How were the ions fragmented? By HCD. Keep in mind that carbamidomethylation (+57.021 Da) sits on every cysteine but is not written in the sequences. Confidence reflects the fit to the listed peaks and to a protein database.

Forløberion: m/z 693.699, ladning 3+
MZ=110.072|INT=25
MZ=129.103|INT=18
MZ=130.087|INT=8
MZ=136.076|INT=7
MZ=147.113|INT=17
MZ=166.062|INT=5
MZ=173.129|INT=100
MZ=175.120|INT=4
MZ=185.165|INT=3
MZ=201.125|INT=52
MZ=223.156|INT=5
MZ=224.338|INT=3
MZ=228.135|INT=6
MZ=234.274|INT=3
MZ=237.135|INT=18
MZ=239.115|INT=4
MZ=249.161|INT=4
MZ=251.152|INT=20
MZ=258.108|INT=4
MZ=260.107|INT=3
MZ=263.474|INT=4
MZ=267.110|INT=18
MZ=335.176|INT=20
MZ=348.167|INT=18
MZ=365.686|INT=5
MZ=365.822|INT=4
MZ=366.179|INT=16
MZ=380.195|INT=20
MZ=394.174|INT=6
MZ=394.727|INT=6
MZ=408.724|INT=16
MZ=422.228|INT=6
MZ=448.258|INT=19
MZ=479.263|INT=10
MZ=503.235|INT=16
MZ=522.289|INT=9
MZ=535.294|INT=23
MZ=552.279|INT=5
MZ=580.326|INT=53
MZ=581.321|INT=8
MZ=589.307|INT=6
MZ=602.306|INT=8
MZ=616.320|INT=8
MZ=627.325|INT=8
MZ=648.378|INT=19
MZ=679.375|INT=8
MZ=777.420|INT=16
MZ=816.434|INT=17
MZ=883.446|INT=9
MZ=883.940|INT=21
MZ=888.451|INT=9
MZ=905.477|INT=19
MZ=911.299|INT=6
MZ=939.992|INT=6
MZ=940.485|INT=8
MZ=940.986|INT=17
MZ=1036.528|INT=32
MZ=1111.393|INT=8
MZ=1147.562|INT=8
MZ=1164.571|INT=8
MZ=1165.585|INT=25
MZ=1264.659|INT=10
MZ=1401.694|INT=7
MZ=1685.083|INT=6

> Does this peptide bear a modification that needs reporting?
No modification to report.

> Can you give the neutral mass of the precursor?
Result 2078.075 Da; calc: (m/z − 1.00728) × 3.

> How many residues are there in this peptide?
Residue count: 18.

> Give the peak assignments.
H immonium 110.072; y1-H2O+ 129.103; y1-NH3+ 130.087; y1+ 147.113; a2+ 173.129; b2+ 201.125; IH-CO internal 223.156; VQ internal 228.135; VH internal 237.135; HE-CO internal 239.115; IH internal 251.152; QE internal 258.108; QM internal 260.107; HE internal 267.110; y3+ 335.176; HEV-H2O internal 348.167; HEV internal 366.179; IHE internal 380.195; b7++ 408.724; y4+ 448.258; VIHE internal 479.263; HEVH internal 503.235; b9++ 522.289; y5+ 535.294; y6+ 648.378; b6+ 679.375; y7+ 777.420; b7+ 816.434; y15++ 883.446; y8-NH3+ 888.451; y8+ 905.477; y16++ 939.992; y9+ 1036.528; y10-NH3+ 1147.562; y10+ 1164.571

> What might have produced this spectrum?
TVIHEVHVQMQELSLGMK (prob. 0.99)